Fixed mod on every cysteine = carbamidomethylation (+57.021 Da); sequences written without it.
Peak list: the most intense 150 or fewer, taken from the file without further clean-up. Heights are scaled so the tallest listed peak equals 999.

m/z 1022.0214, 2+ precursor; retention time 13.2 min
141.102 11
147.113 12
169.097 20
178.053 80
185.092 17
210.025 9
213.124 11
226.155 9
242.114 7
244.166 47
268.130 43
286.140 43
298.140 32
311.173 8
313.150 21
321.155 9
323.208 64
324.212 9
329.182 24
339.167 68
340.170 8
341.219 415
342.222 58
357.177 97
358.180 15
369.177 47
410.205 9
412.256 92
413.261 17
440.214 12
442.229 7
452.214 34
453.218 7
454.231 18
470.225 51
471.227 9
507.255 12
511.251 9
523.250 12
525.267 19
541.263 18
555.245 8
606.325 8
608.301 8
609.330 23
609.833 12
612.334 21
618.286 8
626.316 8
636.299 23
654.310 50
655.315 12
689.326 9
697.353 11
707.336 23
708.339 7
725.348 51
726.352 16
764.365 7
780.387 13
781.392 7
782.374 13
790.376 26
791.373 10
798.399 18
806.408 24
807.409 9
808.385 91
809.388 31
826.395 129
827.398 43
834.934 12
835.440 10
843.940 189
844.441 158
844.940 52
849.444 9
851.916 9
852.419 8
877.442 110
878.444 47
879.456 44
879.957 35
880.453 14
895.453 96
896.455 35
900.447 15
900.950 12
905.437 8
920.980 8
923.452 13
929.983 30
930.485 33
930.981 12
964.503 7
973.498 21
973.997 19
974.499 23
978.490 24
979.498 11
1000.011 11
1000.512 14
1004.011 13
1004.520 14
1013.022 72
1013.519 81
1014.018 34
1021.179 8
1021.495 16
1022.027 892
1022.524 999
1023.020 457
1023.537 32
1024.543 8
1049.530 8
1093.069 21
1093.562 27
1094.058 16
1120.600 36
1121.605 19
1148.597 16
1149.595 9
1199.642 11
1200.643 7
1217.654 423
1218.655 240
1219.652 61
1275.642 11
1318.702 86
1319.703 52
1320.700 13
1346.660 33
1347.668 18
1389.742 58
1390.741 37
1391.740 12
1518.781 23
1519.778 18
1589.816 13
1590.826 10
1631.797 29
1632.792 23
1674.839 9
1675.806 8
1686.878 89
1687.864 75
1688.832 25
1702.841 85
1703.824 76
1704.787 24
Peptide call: PSTAPAEATPPKPGEAEAPPK
How sure: high
Alternative assignments: none in contention
Precursor mass error: -1.9 ppm
Explained intensity: 87%
Bonds covered: 17 of 20
Protein match: BAG family molecular chaperone regulator 3 (BAG3, O95817)
Location: 398-418
Species: Homo sapiens
Specificity: one end was not made by the enzyme
Residues whose order the peaks leave open: P11-K12, G14-E15, A16-E17
Fragment matches:
| m/z | ion |
|---|---|
| 1022.524 | precursor++ 13C |
| 1022.027 | precursor++ |
| 1023.020 | precursor++ 13C2 |
| 1217.654 | y12 |
| 341.219 | y3 |
| 1218.655 | y12 13C |
| 843.940 | y17++ |
| 844.441 | y17++ 13C |
| 826.395 | b9 |
| 877.442 | y9-H2O |
| 357.177 | b4 |
| 895.453 | y9 |
| 412.256 | y4 |
| 808.385 | b9-H2O |
| 1686.878 | y17 |
| 1318.702 | y13 |
| 1702.841 | b18 |
| 1013.519 | precursor-H2O++ 13C |
| 1013.022 | precursor-H2O++ |
| 339.167 | b4-H2O |
| 323.208 | y3-H2O |
| 1219.652 | y12 13C2 |
| 1389.742 | y14 |
| 342.222 | y3 13C |
| 844.940 | y17++ 13C2 |
| 1319.703 | y13 13C |
| 725.348 | b8 |
| 470.225 | internal-PAEAT |
| 654.310 | b7 |
| 369.177 | internal-APAE |
| 878.444 | y9-H2O 13C |
| 244.166 | y2 |
| 268.130 | b3-H2O |
| 286.140 | b3 |
| 827.398 | b9 13C |
| 1390.741 | y14 13C |
| 1120.600 | y11 |
| 896.455 | y9 13C |
| 1014.018 | precursor-H2O++ 13C2 |
| 930.485 | y19++ 13C |
| 298.140 | internal-PAE |
| 809.388 | b9-H2O 13C |
| 929.983 | y19++ |
| 1631.797 | b17 |
| 329.182 | a4 |
| 609.330 | y12++ |
| 974.499 | y20++ 13C2 |
| 636.299 | b7-H2O |
| 1518.781 | y15 |
| 1632.792 | b17 13C |
| 707.336 | b8-H2O |
| 612.334 | y6 |
| 973.498 | y20++ |
| 169.097 | internal-AP |
| 525.267 | b6 |
| 1121.605 | y11 13C |
| 973.997 | y20++ 13C |
| 454.231 | b5 |
| 798.399 | y8 |
| 1519.778 | y15 13C |
| 185.092 | b2 |
| 413.261 | y4 13C |
| 1148.597 | b12 |
| 726.352 | b8 13C |
| 358.180 | b4 13C |
| 900.447 | b19++ |
| 1589.816 | y16 |
| 780.387 | y8-H2O |
| 923.452 | b10 |
| 1320.700 | y13 13C2 |
| 834.934 | y17-H2O++ |
| 900.950 | b19++ 13C |
| 507.255 | b6-H2O |
| 147.113 | y1 |
| 655.315 | b7 13C |
| 1391.740 | y14 13C2 |
| 930.981 | y19++ 13C2 |
| 609.833 | y12++ 13C |
| 1199.642 | y12-H2O |
| 141.102 | internal-AP-CO |
| 697.353 | a8 |
| 835.440 | y17-H2O++ 13C |
| 1590.826 | y16 13C |
| 471.227 | internal-PAEAT 13C |
| 1674.839 | a18 |
| 226.155 | y2-H2O |
| 851.916 | b18++ |
| 1149.595 | b12 13C |
| 324.212 | y3-H2O 13C |
| 626.316 | a7 |
| 340.170 | b4-H2O 13C |
| 920.980 | y19-H2O++ |
| 852.419 | b18++ 13C |
| 905.437 | b10-H2O |
| 606.325 | internal-PPKPGE |
| 555.245 | internal-PGEAEA |
| 1200.643 | y12-H2O 13C |
| 708.339 | b8-H2O 13C |
| 781.392 | y8-H2O 13C |

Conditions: Sample: Homo sapiens. Conditions of this sample: strain: HEK293; material: cells; genotype: BAG3-FLAG + CaMKIIδ(D-S)-Myc overexpression; extract: anti-FLAG immunoprecipitate, BAG3 gel band, trypsin digest. enzyme=trypsin. Data were collected with HCD fragmentation on Q Exactive.